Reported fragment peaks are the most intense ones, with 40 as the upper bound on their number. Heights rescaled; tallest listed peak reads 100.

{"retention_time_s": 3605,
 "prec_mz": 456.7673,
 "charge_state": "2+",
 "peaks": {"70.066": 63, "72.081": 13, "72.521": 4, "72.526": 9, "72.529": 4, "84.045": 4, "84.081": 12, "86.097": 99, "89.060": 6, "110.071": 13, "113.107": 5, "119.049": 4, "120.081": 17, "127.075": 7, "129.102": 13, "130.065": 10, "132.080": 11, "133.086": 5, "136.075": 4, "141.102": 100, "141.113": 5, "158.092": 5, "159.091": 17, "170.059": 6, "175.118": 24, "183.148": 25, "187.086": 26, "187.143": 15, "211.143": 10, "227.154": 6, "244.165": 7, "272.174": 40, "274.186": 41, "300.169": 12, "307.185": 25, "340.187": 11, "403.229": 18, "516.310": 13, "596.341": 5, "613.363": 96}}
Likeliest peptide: LWPIEVR
Confidence in the match: high
Other contenders: -
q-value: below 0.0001
From protein: Lipoprotein LPP20-like domain-containing protein (NITMOv2_3175, A0A0K2GFE9)
Organism: Nitrospira moscoviensis
Precursor neutral mass: 911.520 Da
Residues whose order the peaks leave open: L1-W2
Peaks accounted for: {"70.066": "immonium P", "72.081": "immonium V", "84.045": "immonium E-18", "86.097": "immonium L/I", "158.092": "y1-17", "159.091": "immonium W", "175.118": "y1", "183.148": "internal PI-28", "211.143": "internal PI", "272.174": "a2", "274.186": "y2", "300.169": "b2", "307.185": "y5^2", "340.187": "internal PIE", "403.229": "y3", "516.310": "y4", "596.341": "y5-17", "613.363": "y5"}

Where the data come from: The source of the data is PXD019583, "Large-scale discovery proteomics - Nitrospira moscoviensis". The sample was sourced from Nitrospira moscoviensis. Experimental condition: run type: fraction series; strain: M-1; genome: NZ_CP011801.1; material: cells; medium: NOB mineral salts medium with nitrite; setting: membrane bioreactor, steady state; extract: soluble protein fraction, high pH reversed-phase fractionated; fraction: high pH fraction 6. The sample was digested using trypsin. MS/MS acquired on Q Exactive.